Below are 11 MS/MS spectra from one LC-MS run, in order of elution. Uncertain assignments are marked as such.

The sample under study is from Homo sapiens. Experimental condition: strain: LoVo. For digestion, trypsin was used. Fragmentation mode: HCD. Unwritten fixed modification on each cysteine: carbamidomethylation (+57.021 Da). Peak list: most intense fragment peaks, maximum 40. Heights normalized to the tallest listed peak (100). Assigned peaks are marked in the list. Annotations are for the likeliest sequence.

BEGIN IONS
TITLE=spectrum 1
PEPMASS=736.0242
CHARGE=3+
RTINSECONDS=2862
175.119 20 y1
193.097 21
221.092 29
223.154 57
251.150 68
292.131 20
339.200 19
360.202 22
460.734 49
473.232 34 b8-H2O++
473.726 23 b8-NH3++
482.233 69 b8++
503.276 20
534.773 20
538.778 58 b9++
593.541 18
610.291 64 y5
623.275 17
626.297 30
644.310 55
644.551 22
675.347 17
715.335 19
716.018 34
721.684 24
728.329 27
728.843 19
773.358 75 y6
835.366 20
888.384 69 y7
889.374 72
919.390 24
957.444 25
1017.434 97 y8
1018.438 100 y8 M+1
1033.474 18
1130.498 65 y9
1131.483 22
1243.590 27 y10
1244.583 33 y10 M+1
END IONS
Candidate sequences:
1. (+43.01)-HLKSTHSELLEDYYQSGR - 0.90
Residues the ladder does not order: H1-E8, Y14-G17

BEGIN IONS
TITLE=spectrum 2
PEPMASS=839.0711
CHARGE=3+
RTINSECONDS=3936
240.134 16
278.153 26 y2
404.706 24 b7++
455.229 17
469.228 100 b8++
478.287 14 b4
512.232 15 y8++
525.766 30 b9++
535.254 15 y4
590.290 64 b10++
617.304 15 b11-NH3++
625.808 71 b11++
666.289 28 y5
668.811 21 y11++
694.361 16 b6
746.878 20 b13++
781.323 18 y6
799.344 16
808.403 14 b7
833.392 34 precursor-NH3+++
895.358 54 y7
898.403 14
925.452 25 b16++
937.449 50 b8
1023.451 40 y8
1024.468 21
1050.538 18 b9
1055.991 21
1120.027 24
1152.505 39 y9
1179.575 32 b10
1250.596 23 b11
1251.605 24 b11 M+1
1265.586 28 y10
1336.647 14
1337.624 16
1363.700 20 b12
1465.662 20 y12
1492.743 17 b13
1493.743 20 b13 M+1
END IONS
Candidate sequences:
1. RAHLSENELEALEKNDMEQMK - 0.99
Residues the ladder does not order: R1-L4, S5-E6, E18-Q19, M20-K21

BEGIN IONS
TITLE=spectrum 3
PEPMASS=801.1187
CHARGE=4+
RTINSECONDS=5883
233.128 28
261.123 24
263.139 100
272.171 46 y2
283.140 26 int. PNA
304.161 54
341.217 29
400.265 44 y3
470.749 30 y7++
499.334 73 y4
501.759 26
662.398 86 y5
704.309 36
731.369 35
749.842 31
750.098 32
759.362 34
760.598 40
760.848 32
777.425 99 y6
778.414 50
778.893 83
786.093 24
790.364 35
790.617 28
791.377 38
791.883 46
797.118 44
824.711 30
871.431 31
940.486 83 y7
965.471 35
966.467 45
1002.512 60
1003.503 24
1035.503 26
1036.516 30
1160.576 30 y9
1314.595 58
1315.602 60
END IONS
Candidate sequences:
1. (+43.01)-YPNAELAWCQEEHKNQGYYDYVKPR - 0.90
Residues the ladder does not order: Y1-Q16, G17-Y18, P24-R25

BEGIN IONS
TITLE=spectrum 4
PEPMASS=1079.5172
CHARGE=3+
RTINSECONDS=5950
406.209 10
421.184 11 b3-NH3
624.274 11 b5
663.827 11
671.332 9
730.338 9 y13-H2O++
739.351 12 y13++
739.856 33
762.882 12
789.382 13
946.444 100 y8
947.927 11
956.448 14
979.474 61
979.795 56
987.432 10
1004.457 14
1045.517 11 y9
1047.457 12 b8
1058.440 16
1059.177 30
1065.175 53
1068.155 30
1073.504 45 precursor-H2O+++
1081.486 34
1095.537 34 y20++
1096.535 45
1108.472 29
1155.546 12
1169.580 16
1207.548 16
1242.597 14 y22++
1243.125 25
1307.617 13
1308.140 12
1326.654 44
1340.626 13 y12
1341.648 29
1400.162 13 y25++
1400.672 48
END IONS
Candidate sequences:
1. (+43.01)-EKHGEEFFPTSNSLLHGTHVPSTEEIDR - 0.90
Residues the ladder does not order: E1-H3, G4-E5, P9-L15, G17-H19, P21-R28

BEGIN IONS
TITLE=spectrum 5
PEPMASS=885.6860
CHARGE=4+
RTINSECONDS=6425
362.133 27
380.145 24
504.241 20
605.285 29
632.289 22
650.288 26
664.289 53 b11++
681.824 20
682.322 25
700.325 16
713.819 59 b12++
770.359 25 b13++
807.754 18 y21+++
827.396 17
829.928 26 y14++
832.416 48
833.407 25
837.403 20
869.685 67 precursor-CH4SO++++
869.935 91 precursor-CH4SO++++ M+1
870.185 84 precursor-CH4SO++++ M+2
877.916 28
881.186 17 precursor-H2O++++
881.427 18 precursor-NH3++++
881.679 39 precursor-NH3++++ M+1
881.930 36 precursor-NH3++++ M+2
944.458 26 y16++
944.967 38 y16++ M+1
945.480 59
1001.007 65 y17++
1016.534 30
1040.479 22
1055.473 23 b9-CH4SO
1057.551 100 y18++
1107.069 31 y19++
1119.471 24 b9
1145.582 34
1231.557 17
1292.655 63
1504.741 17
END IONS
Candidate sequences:
1. KGEREEM(+15.99)QDAHVILNDITEECRPPSSLITR - 0.60

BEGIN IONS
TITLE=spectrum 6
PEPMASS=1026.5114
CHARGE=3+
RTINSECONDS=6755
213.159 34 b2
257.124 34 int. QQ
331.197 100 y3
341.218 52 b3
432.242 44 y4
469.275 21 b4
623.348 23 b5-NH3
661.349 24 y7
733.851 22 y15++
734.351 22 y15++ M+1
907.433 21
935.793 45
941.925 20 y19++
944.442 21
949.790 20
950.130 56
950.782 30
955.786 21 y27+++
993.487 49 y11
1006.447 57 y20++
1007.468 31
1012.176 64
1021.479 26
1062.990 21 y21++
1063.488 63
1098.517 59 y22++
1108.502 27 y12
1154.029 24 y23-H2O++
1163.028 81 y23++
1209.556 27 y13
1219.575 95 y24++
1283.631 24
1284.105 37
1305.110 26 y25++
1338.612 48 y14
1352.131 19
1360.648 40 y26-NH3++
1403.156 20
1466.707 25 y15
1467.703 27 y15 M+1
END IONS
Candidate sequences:
1. VLQQK(+43.01)LEAIEDDSVKETDSSSASAATPSK - 0.99
Residues the ladder does not order: V1-L2, D11-V14, S19-A22, S23-A25, P27-K29

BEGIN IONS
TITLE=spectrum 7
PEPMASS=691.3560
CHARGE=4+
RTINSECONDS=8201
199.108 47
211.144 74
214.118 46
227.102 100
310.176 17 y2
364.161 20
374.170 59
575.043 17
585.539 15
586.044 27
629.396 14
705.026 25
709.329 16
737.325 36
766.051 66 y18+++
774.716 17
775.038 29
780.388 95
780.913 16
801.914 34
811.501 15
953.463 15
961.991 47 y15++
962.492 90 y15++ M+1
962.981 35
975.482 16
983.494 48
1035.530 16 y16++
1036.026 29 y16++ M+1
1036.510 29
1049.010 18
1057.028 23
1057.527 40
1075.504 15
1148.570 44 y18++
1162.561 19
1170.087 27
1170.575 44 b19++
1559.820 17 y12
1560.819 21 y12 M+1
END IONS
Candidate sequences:
1. (+43.01)-NVPLPEFPEHPFQEEHLKQLYK - 0.90
Residues the ladder does not order: N1-L4, P5-E6, P8-H10, P11-Q19, Y21-K22

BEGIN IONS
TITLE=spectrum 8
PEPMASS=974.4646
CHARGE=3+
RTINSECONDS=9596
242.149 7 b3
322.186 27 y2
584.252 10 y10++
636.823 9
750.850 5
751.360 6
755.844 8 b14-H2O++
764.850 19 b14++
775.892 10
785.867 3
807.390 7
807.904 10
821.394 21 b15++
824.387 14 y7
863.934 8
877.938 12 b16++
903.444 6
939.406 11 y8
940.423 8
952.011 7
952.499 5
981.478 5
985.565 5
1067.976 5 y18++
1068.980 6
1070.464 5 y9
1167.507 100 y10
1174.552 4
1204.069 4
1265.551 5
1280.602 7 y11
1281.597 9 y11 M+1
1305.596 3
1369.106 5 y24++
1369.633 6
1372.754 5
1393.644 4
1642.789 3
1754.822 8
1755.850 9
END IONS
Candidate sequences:
1. ALGADFLVHYGHSCLIPMDTSAQDFR - 0.90
Residues the ladder does not order: A1-L2, A4-V8, H9-C14, T20-D24, F25-R26

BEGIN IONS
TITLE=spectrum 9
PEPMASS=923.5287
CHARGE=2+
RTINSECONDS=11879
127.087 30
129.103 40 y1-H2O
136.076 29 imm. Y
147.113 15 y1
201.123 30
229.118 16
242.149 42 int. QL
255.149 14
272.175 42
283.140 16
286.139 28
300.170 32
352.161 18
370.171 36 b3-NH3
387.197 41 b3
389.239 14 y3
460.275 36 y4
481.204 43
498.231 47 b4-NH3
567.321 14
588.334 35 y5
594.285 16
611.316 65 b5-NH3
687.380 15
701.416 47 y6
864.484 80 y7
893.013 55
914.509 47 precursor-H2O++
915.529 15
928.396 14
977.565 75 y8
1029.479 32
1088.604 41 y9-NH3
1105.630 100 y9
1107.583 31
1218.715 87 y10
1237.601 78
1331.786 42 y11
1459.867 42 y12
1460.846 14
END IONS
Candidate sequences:
1. (+43.01)-QSKQLLQLYLQALEK - 0.75
2. QSK(+43.01)QLLQLYLQALEK - 0.25
The doubt is over which residue is modified.

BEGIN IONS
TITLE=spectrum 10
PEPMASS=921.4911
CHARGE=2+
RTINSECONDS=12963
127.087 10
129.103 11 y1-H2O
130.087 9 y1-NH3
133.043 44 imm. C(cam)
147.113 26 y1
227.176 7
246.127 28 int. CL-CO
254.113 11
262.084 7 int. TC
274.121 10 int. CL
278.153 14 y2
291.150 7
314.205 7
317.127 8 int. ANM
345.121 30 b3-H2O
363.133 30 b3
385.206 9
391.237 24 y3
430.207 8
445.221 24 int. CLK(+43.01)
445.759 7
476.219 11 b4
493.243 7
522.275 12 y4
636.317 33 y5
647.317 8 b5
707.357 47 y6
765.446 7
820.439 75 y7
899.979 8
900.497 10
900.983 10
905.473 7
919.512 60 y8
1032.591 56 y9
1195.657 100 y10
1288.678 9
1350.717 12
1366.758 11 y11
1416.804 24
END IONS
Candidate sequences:
1. TTCLK(+43.01)YLVLANMLMK - 0.99
Residues the ladder does not order: T1-C3

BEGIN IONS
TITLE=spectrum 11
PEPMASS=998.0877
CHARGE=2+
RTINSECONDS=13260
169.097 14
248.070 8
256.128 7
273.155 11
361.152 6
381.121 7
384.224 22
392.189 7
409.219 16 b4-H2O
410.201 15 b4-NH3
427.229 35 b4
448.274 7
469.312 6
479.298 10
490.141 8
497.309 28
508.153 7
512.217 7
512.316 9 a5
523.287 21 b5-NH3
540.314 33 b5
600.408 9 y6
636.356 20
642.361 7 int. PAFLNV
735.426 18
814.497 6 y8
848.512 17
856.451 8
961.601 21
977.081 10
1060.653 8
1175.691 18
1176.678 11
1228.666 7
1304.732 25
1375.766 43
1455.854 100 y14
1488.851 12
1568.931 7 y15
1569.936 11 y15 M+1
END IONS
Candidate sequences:
1. (+43.01)-PASKIPAFLNVVDIAGLVK - 0.60